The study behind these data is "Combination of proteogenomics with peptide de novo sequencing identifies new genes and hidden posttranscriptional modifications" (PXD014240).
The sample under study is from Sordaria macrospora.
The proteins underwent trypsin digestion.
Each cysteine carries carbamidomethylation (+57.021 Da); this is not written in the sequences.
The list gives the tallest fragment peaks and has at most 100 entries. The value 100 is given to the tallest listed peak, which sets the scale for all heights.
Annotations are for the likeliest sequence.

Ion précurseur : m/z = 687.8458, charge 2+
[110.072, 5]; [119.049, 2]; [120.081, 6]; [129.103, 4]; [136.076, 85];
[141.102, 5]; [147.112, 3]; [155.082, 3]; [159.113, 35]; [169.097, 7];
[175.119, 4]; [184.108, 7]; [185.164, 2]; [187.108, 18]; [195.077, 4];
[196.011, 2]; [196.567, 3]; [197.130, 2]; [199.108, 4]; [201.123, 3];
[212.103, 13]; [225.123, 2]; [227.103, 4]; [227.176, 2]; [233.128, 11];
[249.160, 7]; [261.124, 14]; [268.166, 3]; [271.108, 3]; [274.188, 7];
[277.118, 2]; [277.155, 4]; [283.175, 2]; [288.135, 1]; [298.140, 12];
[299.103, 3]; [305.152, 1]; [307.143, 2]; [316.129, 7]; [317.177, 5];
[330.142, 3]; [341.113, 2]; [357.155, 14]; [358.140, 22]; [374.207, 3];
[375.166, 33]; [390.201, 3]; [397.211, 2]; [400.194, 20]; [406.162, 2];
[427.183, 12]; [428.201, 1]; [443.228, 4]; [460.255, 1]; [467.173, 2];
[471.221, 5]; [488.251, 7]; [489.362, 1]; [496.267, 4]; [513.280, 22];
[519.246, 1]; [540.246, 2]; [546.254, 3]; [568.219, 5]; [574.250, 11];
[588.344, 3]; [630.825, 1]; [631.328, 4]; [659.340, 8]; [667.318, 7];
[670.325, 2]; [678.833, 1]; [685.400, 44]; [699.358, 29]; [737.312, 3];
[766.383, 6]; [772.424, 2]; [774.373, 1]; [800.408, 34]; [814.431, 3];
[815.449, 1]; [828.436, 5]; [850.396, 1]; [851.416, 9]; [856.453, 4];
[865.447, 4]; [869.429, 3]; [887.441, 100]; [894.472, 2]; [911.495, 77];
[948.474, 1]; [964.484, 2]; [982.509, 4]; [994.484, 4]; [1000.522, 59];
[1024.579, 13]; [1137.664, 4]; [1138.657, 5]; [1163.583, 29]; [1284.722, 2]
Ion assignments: 175.119 is y1, 400.194 is y4, 513.280 is y5, 699.358 is y6, 800.408 is y7, 887.441 is y8, 1000.522 is y9, 1163.583 is y10, 630.825 is y11^2, 212.103 is b2, 375.166 is b3, 488.251 is b4, 869.429 is y8-H2O, 982.509 is y9-H2O, 195.077 is b2-NH3, 357.155 is b3-H2O, 358.140 is b3-NH3, 471.221 is b4-NH3, 184.108 is a2, 460.255 is a4, 678.833 is parent-H2O^2, 201.123 is internal-LS, 233.128 is internal-PY-CO, 249.160 is internal-YL-CO, 261.124 is internal-PY, 277.155 is internal-YL, 288.135 is internal-TW, 374.207 is internal-PYL, 136.076 is imm(Y)
Possible identities:
* NPYLSTWLGN(-nh3)AR [0.70]